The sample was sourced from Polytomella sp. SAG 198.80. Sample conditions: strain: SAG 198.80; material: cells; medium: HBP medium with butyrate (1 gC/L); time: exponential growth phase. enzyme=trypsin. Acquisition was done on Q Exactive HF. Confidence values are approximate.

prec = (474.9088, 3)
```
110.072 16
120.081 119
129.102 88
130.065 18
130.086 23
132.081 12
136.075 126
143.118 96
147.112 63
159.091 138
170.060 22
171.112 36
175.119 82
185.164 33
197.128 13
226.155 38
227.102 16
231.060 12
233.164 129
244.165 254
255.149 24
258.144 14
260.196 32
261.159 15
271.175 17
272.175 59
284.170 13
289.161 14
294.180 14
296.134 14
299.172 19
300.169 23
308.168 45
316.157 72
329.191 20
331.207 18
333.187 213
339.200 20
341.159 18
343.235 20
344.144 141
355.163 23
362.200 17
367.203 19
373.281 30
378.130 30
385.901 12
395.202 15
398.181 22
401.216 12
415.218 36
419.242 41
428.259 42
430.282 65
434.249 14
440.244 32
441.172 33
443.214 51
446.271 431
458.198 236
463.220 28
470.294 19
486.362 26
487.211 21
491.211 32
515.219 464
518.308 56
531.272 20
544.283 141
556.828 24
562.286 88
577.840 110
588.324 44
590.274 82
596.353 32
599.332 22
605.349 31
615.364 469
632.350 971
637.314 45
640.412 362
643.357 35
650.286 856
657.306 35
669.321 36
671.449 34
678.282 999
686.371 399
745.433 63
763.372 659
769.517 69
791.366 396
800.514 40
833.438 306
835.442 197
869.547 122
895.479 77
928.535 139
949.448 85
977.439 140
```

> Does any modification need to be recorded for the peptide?
No.

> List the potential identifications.
RDADGYIWITGR [0.99]

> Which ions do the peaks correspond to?
b6	678.282
y5	632.350
a6	650.286
a7	763.372
b5	515.219
y4	446.271
b7	791.366
b4	458.198
y3	333.187
b8	977.439
immonium W	159.091
immonium Y	136.075
a8	949.448
y1	175.119
y3-NH3	316.157
y6	745.433
int(IW-CO)	272.175
y5-NH3++	308.168
y4-H2O	428.259
b4-NH3	441.172
int(IW)	300.169
int(WIT)	401.216

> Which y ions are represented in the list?
y1, y3, y4, y5 and y6.

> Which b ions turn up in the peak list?
b4, b5, b6, b7 and b8.

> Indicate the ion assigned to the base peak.
The ion b6 gives the peak at m/z 678.282; it corresponds to the first 6 residues (RDADGY), charge 1+.

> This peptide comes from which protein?
acetate--CoA ligase (PPAR00522_LOCUS4459, A0A7S0UP38, Polytomella parva), residues 151 to 162.